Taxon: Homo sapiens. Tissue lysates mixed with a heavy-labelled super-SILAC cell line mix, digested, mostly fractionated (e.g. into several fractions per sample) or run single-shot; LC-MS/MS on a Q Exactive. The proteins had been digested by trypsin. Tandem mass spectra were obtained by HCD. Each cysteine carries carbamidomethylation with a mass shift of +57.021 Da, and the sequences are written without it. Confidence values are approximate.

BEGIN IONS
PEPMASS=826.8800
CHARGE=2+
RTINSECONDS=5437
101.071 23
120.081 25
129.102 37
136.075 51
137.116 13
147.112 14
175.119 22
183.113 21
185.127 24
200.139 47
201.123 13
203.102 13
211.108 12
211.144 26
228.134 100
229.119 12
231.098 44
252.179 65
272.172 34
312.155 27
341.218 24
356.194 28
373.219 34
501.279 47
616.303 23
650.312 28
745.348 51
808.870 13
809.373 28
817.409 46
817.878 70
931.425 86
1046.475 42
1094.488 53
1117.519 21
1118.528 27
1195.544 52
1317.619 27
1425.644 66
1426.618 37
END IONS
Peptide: Q[Deamidated]VTQTYWEDQPTR
Estimated probability: 60%
Not ruled out: QVTQ[Deamidated]TYWEDQPTR (prob. 40%)
Protein: Thrombospondin-2 (THBS2, P35442)
Assigned peaks for the first candidate:
- 931.425: y7
- 817.878: p-H2O++
- 1094.488: y8
- 1195.544: y9
- 136.075: immonium Y
- 745.348: y6
- 501.279: y4
- 373.219: y3
- 356.194: y3-NH3
- 312.155: b3-H2O
- 101.071: immonium Q
- 616.303: y5
- 175.119: y1
- 201.123: a2
- 211.108: b2-H2O
- 229.119: b2